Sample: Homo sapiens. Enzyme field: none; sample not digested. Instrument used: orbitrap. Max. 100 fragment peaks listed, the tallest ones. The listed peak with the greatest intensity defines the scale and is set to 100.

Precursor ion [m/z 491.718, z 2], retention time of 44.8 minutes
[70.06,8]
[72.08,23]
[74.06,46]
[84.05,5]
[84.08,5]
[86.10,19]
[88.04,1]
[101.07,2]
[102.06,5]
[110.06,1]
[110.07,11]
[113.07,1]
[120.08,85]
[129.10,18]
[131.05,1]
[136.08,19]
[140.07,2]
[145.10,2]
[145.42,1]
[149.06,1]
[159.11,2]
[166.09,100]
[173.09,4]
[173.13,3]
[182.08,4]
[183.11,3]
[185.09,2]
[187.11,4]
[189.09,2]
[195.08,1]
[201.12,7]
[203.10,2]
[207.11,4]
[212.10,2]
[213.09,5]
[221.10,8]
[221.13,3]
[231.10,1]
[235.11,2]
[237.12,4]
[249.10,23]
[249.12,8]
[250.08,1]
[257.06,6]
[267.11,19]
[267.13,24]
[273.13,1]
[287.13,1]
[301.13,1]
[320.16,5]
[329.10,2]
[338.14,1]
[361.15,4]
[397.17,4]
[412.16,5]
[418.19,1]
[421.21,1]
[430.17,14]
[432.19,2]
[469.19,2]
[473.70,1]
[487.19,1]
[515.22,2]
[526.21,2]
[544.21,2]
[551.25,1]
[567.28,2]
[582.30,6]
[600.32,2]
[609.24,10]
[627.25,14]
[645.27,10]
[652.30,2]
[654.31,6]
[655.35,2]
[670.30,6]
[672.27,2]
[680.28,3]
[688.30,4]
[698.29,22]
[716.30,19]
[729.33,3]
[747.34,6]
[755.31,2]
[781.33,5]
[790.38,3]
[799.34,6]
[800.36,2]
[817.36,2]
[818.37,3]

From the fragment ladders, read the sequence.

The precursor sits at m/z 491.718 with charge 2+, so the neutral mass is 981.421 Da.

b-ion series, N-terminus onward, starting at 1.007 (a proton):
b2 267.11: +266.10 = a gap that may be E + H (this step gives no order)
b3 430.17: +163.06 = Y
b4 487.19: +57.02 = G
b5 544.21: +57.02 = G
b6 645.27: +101.06 = T
b7 716.30: +71.03 = A
b8 817.36: +101.06 = T
From the final b ion to the whole peptide (MH+ minus water): 147.06 = F

From these steps alone: {266.10}YGGTATF.

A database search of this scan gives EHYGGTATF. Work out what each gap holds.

The gap of 266.10 is EH, calculated 266.102.
The peptide's calculated mass is 981.419 Da.

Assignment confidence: 0.99
What each peak is:
m/z 166.09: y1
m/z 267.13: y2
m/z 267.11: b2
m/z 430.17: b3
m/z 487.19: b4
m/z 544.21: b5
m/z 645.27: b6
m/z 716.30: b7
m/z 817.36: b8
m/z 249.12: y2-18
m/z 320.16: y3-18
m/z 421.21: y4-18
m/z 418.19: y8-18^2+
m/z 249.10: b2-18
m/z 412.16: b3-18
m/z 469.19: b4-18
m/z 526.21: b5-18
m/z 627.25: b6-18
m/z 698.29: b7-18
m/z 799.34: b8-18
m/z 102.06: a1
m/z 145.10: internal TA-28
m/z 173.09: internal TA
m/z 287.13: internal GGTA
m/z 301.13: internal HY
m/z 74.06: immonium T
m/z 84.05: immonium E-18
m/z 110.07: immonium H
m/z 120.08: immonium F
m/z 136.08: immonium Y